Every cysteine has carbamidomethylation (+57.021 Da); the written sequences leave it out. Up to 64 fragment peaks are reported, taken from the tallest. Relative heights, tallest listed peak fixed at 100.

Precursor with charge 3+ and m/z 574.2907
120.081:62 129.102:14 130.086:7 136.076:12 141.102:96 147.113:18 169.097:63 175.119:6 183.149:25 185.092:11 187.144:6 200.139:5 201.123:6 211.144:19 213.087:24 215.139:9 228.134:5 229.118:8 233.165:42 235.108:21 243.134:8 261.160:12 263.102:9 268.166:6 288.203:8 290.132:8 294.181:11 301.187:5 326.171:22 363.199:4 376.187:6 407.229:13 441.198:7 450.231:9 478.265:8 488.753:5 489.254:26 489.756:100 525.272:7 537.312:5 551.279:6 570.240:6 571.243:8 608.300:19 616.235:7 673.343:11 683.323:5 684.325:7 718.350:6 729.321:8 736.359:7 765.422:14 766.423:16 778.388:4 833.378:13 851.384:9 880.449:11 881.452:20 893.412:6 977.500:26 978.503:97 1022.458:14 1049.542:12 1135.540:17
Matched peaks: 147.113 is y1 | 407.229 is y3 | 478.265 is y4 | 778.388 is y6 | 893.412 is y7 | 1022.458 is y8 | 1135.540 is y9 | 673.343 is y11++ | 261.160 is b2 | 376.187 is b3 | 129.102 is y1-H2O | 130.086 is y1-NH3 | 233.165 is a2 | 326.171 is internal DPI | 120.081 is imm F | 136.076 is imm Y
Rank 1: LFDPIIEDYHAPYK
Match confidence: almost certain
Next best: none found
Modified residues: none | Molecular formula: C83H117N17O23 | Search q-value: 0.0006 | Residues whose order the peaks leave open: L1-F2, P4-I5, Y9-H10, P12-Y13

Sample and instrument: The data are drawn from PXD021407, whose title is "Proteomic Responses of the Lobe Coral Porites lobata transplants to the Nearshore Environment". The sample was taken from Porites lobata. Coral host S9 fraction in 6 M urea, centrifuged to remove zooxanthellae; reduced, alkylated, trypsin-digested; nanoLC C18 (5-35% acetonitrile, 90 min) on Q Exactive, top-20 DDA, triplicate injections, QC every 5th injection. Experimental condition: material: coral fragment; extract: host S9 post-mitochondrial protein fraction, tryptic digest. The protein sample was treated with trypsin for digestion. Instrument: Q Exactive, HCD.